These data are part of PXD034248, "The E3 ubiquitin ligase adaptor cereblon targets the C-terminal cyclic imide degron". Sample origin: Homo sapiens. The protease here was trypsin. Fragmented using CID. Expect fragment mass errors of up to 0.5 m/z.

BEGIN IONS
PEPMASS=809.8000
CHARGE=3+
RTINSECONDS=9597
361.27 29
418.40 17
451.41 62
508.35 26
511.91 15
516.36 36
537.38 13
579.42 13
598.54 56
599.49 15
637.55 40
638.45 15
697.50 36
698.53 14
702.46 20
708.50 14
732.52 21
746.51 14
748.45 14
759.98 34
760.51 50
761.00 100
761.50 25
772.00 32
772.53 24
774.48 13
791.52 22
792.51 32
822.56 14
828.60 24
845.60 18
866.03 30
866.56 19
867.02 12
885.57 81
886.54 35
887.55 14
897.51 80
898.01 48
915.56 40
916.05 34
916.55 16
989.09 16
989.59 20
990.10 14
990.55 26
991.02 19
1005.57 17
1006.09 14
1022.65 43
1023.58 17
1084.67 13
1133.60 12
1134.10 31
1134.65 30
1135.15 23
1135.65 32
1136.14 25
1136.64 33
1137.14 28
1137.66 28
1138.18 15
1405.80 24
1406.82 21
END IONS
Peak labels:
y1 +K[TMTpro] 451.41
y2 +F 598.54
y3 +V 697.50
y4 +M 828.60
y5 +G 885.57
y6 +H 1022.65
y6²⁺ 511.91
y7 +L 1135.65
y11²⁺ 748.45
b1 +[TMTpro]-I 418.40
b5 732.52
b6 +I 845.60
b12 1405.80
b13²⁺ +H 772.00
b15²⁺ +GM 866.03
b16²⁺ +V 915.56
b17²⁺ +F 989.09
b14-H2O²⁺ 791.52
y17²⁺ or y6-NH3 1005.57
y2 M+1 599.49
y3 M+1 698.53
y5 M+1 886.54
y6 M+1 1023.58
b12 M+1 1406.82
Possible peptides:
#1 [TMTpro]-ILGSGISSSSVLHGMVFK[TMTpro] | 99%
Mods: a TMTpro tag on the N-terminus and a TMTpro tag on K18; Chemical formula: C97[13C]14H185N23[15N]4O30S; Monoisotopic mass: 2426.3852 Da; Bonds covered: 11 of 17; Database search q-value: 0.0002; Source protein: T-complex protein 1 subunit theta (CCT8, P50990); Location: 207-224; Measured neutral mass: 2426.378 Da